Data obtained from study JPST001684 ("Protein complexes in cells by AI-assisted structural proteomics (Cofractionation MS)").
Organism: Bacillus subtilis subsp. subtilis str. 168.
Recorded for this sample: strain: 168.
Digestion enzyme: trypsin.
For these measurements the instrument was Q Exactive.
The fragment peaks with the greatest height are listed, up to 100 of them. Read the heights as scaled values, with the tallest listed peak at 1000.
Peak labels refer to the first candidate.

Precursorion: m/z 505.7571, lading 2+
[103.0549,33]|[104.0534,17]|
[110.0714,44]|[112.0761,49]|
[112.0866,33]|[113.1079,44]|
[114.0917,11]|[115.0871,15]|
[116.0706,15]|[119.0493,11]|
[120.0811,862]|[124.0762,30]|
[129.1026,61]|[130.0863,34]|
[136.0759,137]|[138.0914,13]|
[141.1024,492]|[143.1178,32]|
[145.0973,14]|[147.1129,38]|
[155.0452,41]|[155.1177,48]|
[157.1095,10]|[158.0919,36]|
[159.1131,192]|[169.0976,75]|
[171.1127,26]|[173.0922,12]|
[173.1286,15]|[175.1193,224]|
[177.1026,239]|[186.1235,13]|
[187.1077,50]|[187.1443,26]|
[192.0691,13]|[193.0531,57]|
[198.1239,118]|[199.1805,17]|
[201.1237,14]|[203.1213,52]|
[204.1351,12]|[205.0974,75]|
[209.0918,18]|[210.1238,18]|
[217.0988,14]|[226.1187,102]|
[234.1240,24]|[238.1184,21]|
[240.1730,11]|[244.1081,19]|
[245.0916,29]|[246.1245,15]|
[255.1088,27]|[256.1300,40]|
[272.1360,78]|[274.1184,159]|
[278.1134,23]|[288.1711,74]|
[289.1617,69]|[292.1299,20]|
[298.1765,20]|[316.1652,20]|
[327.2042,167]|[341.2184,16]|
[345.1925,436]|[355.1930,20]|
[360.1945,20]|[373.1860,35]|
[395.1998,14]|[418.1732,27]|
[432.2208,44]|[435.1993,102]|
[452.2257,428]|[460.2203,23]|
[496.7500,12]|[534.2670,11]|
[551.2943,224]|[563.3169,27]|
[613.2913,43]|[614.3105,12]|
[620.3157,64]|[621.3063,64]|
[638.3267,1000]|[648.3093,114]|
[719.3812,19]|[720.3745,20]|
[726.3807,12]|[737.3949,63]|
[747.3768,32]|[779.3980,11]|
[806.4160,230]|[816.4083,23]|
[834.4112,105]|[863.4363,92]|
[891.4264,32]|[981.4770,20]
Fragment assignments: 175.1193 -> y1 +R | 289.1617 -> y2 +N | 452.2257 -> y3 +Y | 551.2943 -> y4 +V | 638.3267 -> y5 +S | 737.3949 -> y6 +V | 806.4160 -> y7 +S(-h2o) | 205.0974 -> b2 +GF | 274.1184 -> b3 +S(-h2o) | 373.1860 -> b4 +V | 460.2203 -> b5 +S | 157.1095 -> y1-18 | 158.0919 -> y1-17 | 272.1360 -> y2-17 | 435.1993 -> y3-17 | 534.2670 -> y4-17 | 620.3157 -> y5-18 | 719.3812 -> y6-18 | 720.3745 -> y6-17 | 360.1945 -> y6-18^2+ | 395.1998 -> y7-17^2+ | 177.1026 -> a2 | 246.1245 -> a3 | 345.1925 -> a4 | 496.7500 -> p-18^2+ | 141.1024 -> internal-S(-h2o)V-28 | 159.1131 -> internal-VS-28 | 169.0976 -> internal-S(-h2o)V | 187.1077 -> internal-VS | 217.0988 -> internal-FS(-h2o) | 238.1184 -> internal-S(-h2o)VS-18 | 256.1300 -> internal-S(-h2o)VS | 278.1134 -> internal-YN | 316.1652 -> internal-FS(-h2o)V | 112.0866 -> imm R-17 | 120.0811 -> imm F | 136.0759 -> imm Y
Matches:
- GFS(-h2o)VSVYNR (85%)
Modified residues: dehydration on S3; Chemical formula: C46H67N13O13; Monoisotopic mass: 1009.4981 Da; Error: +1.5 ppm; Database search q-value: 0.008; Protein: 6-phosphogluconate dehydrogenase, NADP(+)-dependent, decarboxylating (gndA, P80859); Protein positions: 26-34; Organism: Bacillus subtilis; Precursor neutral mass: 1009.500 Da; Order taken from the database: G1-F2